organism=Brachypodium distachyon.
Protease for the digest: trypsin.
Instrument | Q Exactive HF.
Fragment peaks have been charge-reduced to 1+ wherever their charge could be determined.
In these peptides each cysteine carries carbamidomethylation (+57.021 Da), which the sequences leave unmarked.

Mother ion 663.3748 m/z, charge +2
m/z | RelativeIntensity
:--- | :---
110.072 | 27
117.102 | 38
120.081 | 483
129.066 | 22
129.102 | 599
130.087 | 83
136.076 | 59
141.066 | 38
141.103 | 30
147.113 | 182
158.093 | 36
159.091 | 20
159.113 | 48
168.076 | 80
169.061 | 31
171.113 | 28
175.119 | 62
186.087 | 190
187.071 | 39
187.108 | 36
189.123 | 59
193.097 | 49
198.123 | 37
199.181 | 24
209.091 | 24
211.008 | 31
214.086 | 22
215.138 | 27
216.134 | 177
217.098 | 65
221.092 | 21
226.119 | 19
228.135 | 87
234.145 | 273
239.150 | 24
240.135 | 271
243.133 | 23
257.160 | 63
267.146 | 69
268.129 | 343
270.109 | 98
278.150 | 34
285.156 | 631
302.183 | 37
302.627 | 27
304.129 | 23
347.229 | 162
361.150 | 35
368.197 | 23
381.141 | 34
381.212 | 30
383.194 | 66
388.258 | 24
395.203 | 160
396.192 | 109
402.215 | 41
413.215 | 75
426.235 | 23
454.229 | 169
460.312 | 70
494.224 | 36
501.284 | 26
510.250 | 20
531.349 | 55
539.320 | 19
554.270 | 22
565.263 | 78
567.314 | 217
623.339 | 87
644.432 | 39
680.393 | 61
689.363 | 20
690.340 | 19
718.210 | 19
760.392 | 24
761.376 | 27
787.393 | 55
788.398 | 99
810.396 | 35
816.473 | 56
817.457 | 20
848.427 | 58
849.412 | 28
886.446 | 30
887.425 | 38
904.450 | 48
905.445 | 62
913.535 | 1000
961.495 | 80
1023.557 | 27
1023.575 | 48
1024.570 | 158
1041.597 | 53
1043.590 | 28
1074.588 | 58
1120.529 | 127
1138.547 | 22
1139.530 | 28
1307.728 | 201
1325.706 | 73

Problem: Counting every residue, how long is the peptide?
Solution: It contains 13 residues.

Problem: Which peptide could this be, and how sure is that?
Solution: QGVQPGDLAIISK
Posterior probability: 99%

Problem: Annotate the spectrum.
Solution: 129.102 y1-H2O, 130.087 y1-NH3, 147.113 y1, 158.093 a2, 168.076 b2-H2O, 169.061 b2-NH3, 186.087 b2, 198.123 int. QP-CO, 216.134 y2-H2O, 226.119 int. QP, 228.135 int. VQ, 234.145 y2, 257.160 a3, 267.146 b3-H2O, 268.129 b3-NH3, 270.109 int. PGD, 285.156 b3, 347.229 y3, 383.194 int. PGDL, 395.203 b4-H2O, 413.215 b4, 454.229 int. PGDLA, 460.312 y4, 531.349 y5, 567.314 int. PGDLAI, 644.432 y6, 848.427 b9-H2O, 849.412 b9-NH3, 913.535 y9, 1023.575 y10-H2O, 1024.570 y10-NH3, 1041.597 y10, 1074.588 b11-H2O